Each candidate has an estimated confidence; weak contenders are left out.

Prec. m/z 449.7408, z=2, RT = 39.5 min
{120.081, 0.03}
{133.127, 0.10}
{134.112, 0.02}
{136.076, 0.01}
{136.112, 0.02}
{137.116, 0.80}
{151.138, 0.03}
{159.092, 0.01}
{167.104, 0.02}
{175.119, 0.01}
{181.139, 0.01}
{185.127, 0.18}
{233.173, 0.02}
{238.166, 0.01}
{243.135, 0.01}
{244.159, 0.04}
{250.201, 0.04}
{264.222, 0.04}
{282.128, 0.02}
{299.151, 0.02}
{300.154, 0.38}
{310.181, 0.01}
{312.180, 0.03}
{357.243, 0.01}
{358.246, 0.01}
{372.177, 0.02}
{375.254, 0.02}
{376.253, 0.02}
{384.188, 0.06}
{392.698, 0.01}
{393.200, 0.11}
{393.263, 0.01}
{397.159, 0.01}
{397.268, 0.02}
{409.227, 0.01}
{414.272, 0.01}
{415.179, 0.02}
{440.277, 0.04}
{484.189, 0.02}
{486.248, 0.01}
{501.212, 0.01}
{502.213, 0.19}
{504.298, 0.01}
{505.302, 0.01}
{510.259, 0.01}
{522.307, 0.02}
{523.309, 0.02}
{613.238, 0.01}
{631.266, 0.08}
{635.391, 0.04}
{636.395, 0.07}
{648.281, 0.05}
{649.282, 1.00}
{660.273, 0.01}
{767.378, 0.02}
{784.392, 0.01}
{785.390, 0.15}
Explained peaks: 185.127 y1 | 300.154 y2 | 415.179 y3 | 502.213 y4 | 649.282 y5 | 785.390 y6 | 393.200 y6²⁺ | 250.201 b2 | 397.268 b3 | 631.266 y5-H2O | 767.378 y6-H2O | 233.173 b2-NH3 | 120.081 Imm-F
Proposed peptides:
#1 IK[Label:13C(6)15N(2)]FSDDR[Label:13C(6)15N(4)]	99%
Matched intensity: 55%; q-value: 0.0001; Species: Homo sapiens; Measured neutral mass: 897.467 Da

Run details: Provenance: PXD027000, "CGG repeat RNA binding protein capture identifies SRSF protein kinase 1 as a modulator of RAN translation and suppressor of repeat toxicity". The sample material stems from Homo sapiens. Sample conditions: strain: HEK293T; material: cells; extract: FLAG pull-down of PP7-tagged RNA. enzyme=trypsin. The instrument in this experiment was Orbitrap Fusion; ions were fragmented by HCD.